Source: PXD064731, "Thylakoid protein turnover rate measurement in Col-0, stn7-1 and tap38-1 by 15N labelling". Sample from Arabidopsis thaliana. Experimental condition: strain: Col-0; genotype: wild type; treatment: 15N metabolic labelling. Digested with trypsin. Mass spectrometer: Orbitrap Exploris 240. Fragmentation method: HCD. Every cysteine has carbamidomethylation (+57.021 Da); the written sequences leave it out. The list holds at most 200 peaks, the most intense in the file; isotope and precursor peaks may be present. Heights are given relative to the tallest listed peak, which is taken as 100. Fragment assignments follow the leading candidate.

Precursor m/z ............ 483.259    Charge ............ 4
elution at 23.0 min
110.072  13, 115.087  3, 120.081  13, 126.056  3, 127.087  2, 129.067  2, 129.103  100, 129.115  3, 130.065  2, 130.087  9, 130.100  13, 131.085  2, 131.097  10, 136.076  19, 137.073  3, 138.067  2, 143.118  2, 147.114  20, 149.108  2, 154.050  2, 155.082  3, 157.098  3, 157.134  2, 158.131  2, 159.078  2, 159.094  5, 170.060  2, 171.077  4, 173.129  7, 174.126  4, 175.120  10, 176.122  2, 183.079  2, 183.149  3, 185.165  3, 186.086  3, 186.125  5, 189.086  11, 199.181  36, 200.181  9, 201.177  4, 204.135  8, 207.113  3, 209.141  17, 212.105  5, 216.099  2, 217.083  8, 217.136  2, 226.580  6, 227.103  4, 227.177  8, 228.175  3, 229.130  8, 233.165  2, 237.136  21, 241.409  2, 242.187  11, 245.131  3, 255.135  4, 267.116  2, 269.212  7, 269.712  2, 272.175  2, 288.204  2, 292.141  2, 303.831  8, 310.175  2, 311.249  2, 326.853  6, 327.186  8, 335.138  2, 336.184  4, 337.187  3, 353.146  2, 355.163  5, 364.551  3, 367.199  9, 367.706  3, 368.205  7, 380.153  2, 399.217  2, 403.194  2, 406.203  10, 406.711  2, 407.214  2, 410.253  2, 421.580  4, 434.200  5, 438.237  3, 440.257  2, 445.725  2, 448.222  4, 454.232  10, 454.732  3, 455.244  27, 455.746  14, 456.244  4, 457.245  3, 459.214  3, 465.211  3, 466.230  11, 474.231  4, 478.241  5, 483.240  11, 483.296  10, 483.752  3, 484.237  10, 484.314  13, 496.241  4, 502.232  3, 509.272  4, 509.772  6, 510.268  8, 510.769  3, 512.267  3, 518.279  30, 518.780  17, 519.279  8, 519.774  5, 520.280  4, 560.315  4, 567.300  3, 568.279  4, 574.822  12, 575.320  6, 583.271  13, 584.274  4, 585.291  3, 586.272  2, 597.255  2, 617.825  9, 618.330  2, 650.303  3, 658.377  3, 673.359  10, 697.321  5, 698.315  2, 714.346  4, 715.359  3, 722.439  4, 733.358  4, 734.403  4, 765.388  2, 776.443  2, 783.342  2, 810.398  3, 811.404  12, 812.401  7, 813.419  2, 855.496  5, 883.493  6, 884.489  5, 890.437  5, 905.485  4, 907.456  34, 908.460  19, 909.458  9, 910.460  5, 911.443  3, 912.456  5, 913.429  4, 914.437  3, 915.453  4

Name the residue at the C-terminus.
That is lysine (K).

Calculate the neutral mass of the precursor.
1929.007 Da = 4 × (m/z − 1.00728).

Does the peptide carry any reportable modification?
No modification to report.

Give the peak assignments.
147.114 y1 +K, 310.175 y2 +Y, 229.130 y3++ +F, 714.346 y5 +EQ, 811.404 y6 +P, 406.203 y6++, 237.136 b2 +HV, 455.244 b8++, 303.831 b8+++, 336.184 b9+++ +P, 560.315 b10++ +L, 673.359 b12++ +PE, 129.103 y1-H2O, 130.087 y1-NH3, 568.279 y4-NH3, 697.321 y5-NH3, 907.456 y7-NH3, 454.232 y7-NH3++, 209.141 a2, 355.163 int. PEQ, 502.232 int. PEQF, 519.279 int. PQHR, 110.072 H immonium, 120.081 F immonium, 129.115 R immonium, 136.076 Y immonium, 454.732 y7-NH3++ 13C, 455.746 b8++ 13C, 456.244 b8++ 13C2, 520.280 int. PQHR 13C, 812.401 y6 13C, 908.460 y7-NH3 13C, 909.458 y7-NH3 13C2, 910.460 y7-NH3 13C3

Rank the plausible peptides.
HVPQHRPGPLPEQFYK (very high)

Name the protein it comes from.
Probable NADH dehydrogenase [ubiquinone] 1 alpha subcomplex subunit 5, mitochondrial (At5g52840, Q9FLX7), residues 129 to 144.